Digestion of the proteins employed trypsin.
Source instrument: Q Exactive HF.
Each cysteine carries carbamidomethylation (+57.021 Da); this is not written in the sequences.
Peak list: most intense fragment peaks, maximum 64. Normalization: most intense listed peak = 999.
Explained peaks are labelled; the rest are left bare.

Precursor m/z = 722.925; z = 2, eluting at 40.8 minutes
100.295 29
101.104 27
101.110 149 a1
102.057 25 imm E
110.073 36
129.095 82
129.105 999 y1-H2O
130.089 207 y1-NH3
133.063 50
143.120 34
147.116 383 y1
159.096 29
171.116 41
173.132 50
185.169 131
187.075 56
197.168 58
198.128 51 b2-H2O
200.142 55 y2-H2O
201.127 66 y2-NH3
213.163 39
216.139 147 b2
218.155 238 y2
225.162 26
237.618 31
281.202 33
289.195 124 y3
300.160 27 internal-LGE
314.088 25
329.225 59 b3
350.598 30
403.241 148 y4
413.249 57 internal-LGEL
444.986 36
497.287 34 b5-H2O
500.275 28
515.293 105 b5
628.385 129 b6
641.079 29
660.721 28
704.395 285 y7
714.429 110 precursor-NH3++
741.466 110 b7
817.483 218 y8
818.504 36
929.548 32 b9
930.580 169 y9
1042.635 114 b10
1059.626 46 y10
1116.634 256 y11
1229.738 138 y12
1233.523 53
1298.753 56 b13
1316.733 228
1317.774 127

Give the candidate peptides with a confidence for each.
KSLGELISTLNAAK [almost certain]

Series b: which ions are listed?
b2, b3, b5, b6, b7, b9, b10 and b13.

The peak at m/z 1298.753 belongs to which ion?
m/z 1298.753 is assigned as b13, that is, the first 13 residues (KSLGELISTLNAA), charge 1+.

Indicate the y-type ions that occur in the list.
y1, y2, y3, y4, y7, y8, y9, y10, y11 and y12.

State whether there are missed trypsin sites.
Uncut after K1; total 1.